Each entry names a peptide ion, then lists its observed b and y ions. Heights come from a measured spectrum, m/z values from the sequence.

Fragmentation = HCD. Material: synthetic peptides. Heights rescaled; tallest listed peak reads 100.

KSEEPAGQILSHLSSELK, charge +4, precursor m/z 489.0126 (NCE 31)
147.113 | 19 <y1>
216.134 | 4 <b2>
260.197 | 23 <y2>
286.140 | 15 <b5++>
321.658 | 5 <b6++>
345.177 | 5 <b3>
350.169 | 3 <b7++>
376.220 | 3 <y10+++>
407.227 | 15 <y7++>
450.743 | 25 <y8++>
474.219 | 100 <b4>
476.271 | 3 <y4>
493.944 | 7 <y14+++>
507.285 | 38 <y9++>
563.304 | 15 <y5>
563.827 | 41 <y10++>
571.272 | 9 <b5>
627.856 | 4 <y11++>
642.309 | 19 <b6>
656.367 | 32 <y12++>
676.388 | 16 <y6>
691.886 | 7 <y13++>
699.331 | 7 <b7>
740.412 | 2 <y14++>
813.446 | 11 <y7>
827.389 | 9 <b8>
900.479 | 19 <y8>
1013.563 | 8 <y9>
1053.557 | 1 <b10>
1126.647 | 3 <y10>

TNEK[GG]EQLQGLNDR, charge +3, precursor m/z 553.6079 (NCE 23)
175.119 | 3 <y1>
216.098 | 19 <b2>
290.146 | 2 <y2>
345.140 | 9 <b3>
351.680 | 15 <y6++>
358.664 | 2 <b5++>
404.189 | 14 <y3>
408.222 | 13 <y7++>
422.693 | 14 <b6++>
472.251 | 6 <y8++>
479.235 | 25 <b7++>
517.273 | 9 <y4>
536.773 | 4 <y9++>
543.265 | 25 <b8++>
571.775 | 4 <b9++>
574.294 | 100 <y5>
587.278 | 3 <b4>
628.318 | 3 <b10++>
657.842 | 23 <y10++>
702.353 | 57 <y6>
716.321 | 6 <b5>
722.363 | 37 <y11++>
779.384 | 7 <y12++>
815.437 | 11 <y7>
844.380 | 20 <b6>
943.496 | 2 <y8>
957.464 | 14 <b7>

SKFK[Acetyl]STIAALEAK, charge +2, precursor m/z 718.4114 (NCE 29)
147.113 | 26 <y1>
216.134 | 77 <b2>
218.150 | 62 <y2>
347.193 | 24 <y3>
363.203 | 32 <b3>
460.277 | 21 <y4>
488.777 | 9 <b9++>
531.314 | 24 <y5>
533.308 | 36 <b4>
537.314 | 5 <y10++>
545.319 | 3 <b10++>
602.351 | 41 <y6>
610.848 | 22 <y11++>
620.340 | 10 <b5>
674.895 | 13 <y12++>
715.435 | 19 <y7>
721.388 | 6 <b6>
816.483 | 35 <y8>
834.472 | 7 <b7>
903.515 | 100 <y9>
905.509 | 15 <b8>
976.546 | 22 <b9>
1073.620 | 52 <y10>
1089.630 | 8 <b10>
1218.673 | 15 <b11>
1220.688 | 67 <y11>
1289.710 | 5 <b12>

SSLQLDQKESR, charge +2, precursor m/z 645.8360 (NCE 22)
175.071 | 4 <b2>
175.119 | 13 <y1>
262.151 | 100 <y2>
288.155 | 11 <b3>
391.194 | 28 <y3>
416.214 | 36 <b4>
502.262 | 42 <y8++>
519.289 | 14 <y4>
529.298 | 19 <b5>
558.804 | 90 <y9++>
602.320 | 15 <y10++>
644.325 | 31 <b6>
647.347 | 62 <y5>
762.374 | 81 <y6>
875.458 | 73 <y7>
900.479 | 6 <b8>
1003.517 | 32 <y8>
1029.521 | 67 <b9>
1116.553 | 5 <b10>

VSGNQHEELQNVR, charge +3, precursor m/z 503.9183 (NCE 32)
175.119 | 6 <y1>
187.108 | 10 <b2>
274.187 | 2 <y2>
388.230 | 7 <y3>
512.762 | 16 <y8++>
516.289 | 10 <y4>
576.791 | 2 <y9++>
629.373 | 9 <y5>
633.813 | 5 <y10++>
662.324 | 36 <y11++>
668.318 | 2 <b12++>
705.840 | 100 <y12++>
758.416 | 12 <y6>
887.458 | 17 <y7>
1024.517 | 11 <y8>

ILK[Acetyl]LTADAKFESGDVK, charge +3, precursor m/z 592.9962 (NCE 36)
147.113 | 59 <y1>
227.175 | 26 <b2>
246.181 | 100 <y2>
361.208 | 3 <y3>
397.281 | 60 <b3>
418.230 | 8 <y4>
455.237 | 6 <y8++>
490.756 | 12 <y9++>
505.262 | 31 <y5>
548.269 | 7 <y10++>
583.788 | 12 <y11++>
634.304 | 63 <y6>
690.854 | 32 <y13++>
775.907 | 23 <y14++>
781.373 | 78 <y7>
832.449 | 8 <y15++>
909.468 | 19 <y8>
980.505 | 24 <y9>
1095.532 | 27 <y10>
1166.569 | 26 <y11>
1267.616 | 31 <y12>
1380.701 | 13 <y13>

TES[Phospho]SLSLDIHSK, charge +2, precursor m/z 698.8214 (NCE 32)
147.113 | 9 <y1>
231.098 | 29 <b2>
234.145 | 20 <y2>
371.204 | 39 <y3>
398.096 | 5 <b3>
400.219 | 3 <y7++>
484.288 | 29 <y4>
599.315 | 34 <y5>
712.399 | 22 <y6>
799.431 | 100 <y7>
999.547 | 17 <y9>
1166.545 | 11 <y10>

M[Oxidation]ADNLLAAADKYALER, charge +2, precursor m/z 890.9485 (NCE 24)
561.234 | 67 <b5>
724.399 | 33 <y13++>
779.441 | 33 <y6>
965.505 | 67 <y8>
1036.542 | 67 <y9>
1107.579 | 100 <y10>
1220.663 | 67 <y11>